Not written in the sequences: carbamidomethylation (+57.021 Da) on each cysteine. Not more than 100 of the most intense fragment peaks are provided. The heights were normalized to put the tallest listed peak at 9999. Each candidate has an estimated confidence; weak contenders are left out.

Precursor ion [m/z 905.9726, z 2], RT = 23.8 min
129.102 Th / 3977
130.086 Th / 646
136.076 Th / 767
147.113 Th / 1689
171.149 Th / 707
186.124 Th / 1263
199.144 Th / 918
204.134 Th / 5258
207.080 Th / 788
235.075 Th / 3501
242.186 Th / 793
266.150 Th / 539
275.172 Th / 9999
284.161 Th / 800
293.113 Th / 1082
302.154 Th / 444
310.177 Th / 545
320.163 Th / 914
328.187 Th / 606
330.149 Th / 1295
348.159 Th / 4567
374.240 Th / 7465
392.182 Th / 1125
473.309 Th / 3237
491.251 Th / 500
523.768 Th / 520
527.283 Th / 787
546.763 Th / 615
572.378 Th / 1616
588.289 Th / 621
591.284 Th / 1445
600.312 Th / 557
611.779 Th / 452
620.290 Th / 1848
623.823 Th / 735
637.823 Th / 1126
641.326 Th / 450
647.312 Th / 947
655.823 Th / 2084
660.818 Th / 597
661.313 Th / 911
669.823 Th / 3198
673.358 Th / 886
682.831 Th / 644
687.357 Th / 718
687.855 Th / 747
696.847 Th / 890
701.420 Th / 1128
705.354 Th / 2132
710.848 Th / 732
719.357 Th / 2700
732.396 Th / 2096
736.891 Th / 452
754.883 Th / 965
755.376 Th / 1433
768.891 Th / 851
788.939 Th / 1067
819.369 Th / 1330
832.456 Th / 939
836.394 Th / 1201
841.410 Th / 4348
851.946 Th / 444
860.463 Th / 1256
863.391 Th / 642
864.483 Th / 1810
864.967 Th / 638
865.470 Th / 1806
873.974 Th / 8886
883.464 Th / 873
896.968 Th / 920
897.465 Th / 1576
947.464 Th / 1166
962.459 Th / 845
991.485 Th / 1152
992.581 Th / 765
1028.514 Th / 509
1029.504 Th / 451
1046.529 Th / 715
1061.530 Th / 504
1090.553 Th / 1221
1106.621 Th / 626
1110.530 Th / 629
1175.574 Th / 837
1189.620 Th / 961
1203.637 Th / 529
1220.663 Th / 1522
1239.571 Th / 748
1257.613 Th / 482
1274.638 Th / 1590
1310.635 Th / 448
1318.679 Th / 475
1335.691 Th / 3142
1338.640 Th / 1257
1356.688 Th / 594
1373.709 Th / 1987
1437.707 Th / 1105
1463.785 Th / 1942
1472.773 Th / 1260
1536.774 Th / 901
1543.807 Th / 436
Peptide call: M(ox)SIKDNNKYEVVVAGK
Probability: 99%
Molecular formula: C78H131N21O26S
Calculated monoisotopic mass: 1809.9295 Da
Cleavages seen: 15 of 15
Observed mass: 1809.931 Da
Fragment assignments: 147.113: y1 | 204.134: y2 | 275.172: y3 | 374.240: y4 | 473.309: y5 | 572.378: y6 | 701.420: y7 | 864.483: y8 | 992.581: y9 | 1106.621: y10 | 1220.663: y11 | 1335.691: y12 | 1463.785: y13 | 732.396: y13^2+ | 788.939: y14^2+ | 832.456: y15^2+ | 235.075: b2 | 348.159: b3 | 591.284: b5 | 819.369: b7 | 947.464: b8 | 1110.530: b9 | 1239.571: b10 | 620.290: b10^2+ | 1338.640: b11 | 669.823: b11^2+ | 1437.707: b12 | 719.357: b12^2+ | 1536.774: b13 | 768.891: b13^2+ | 129.102: y1-H2O | 130.086: y1-NH3 | 186.124: y2-H2O | 1203.637: y11-NH3 | 284.161: b3-CH4SO | 330.149: b3-H2O | 527.283: b5-CH4SO | 641.326: b6-CH4SO | 883.464: b8-CH4SO | 1046.529: b9-CH4SO | 546.763: b9-H2O^2+ | 1175.574: b10-CH4SO | 611.779: b10-NH3^2+ | 1274.638: b11-CH4SO | 660.818: b11-H2O^2+ | 661.313: b11-NH3^2+ | 1373.709: b12-CH4SO | 710.848: b12-NH3^2+ | 1472.773: b13-CH4SO | 1543.807: b14-CH4SO | 207.080: a2 | 320.163: a3 | 1310.635: a11 | 873.974: prec-CH4SO^2+ | 896.968: prec-H2O^2+ | 897.465: prec-NH3^2+ | 171.149: internal VV-CO | 199.144: internal VV | 242.186: internal IK | 293.113: internal YE | 310.177: internal EVV-H2O | 328.187: internal EVV | 392.182: internal YEV | 491.251: internal YEVV | 136.076: imm Y

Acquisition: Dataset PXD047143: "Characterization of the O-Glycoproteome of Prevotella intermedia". The sample analysed here came from Prevotella intermedia ATCC 25611 = DSM 20706. Conditions of this sample: strain: ATCC 25611. Digestion was done with trypsin. Instrument of acquisition: Orbitrap Fusion Lumos.